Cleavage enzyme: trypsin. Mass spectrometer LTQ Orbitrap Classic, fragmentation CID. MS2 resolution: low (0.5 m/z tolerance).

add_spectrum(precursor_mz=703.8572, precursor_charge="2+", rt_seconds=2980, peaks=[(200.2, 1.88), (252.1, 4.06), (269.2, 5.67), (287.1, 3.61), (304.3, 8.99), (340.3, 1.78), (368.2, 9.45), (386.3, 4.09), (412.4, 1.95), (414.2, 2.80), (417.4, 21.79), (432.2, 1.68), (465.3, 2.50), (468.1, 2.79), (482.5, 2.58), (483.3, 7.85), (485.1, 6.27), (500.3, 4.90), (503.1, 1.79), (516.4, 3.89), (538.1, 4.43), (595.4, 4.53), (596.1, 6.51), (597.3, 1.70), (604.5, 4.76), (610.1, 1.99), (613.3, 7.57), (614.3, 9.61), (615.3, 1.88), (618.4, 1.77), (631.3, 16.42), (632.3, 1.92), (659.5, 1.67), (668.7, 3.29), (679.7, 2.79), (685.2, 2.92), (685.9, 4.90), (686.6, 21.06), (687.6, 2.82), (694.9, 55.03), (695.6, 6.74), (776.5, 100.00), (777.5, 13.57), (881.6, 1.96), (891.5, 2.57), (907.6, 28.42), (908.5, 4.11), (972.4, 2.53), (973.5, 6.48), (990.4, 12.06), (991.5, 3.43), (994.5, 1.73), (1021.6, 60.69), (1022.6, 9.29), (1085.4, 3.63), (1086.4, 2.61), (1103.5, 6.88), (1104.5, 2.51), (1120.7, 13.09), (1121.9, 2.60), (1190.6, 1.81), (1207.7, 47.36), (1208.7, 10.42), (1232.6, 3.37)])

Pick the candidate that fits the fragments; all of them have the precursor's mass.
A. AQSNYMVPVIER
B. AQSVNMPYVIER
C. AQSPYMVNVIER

It is B, AQSVNMPYVIER. Matched b and y ions: 15 for A, 20 for B and 14 for C.

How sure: 99%
Peak assignments:
269.2 b3-H2O
304.3 y2
368.2 b4-H2O
386.3 b4
417.4 y3
483.3 b5-NH3
500.3 b5
516.4 y4
595.4 y10-H2O^2+
604.5 y10^2+
613.3 b6-H2O
614.3 b6-NH3
615.3 b6-NH3 13C
631.3 b6
632.3 b6 13C
694.9 precursor-H2O^2+
776.5 y6
777.5 y6 13C
891.5 b8
907.6 y7
908.5 y7 13C
973.5 b9-NH3
990.4 b9
991.5 b9 13C
1021.6 y8
1022.6 y8 13C
1120.7 y9
1207.7 y10
1208.7 y10 13C
1232.6 b11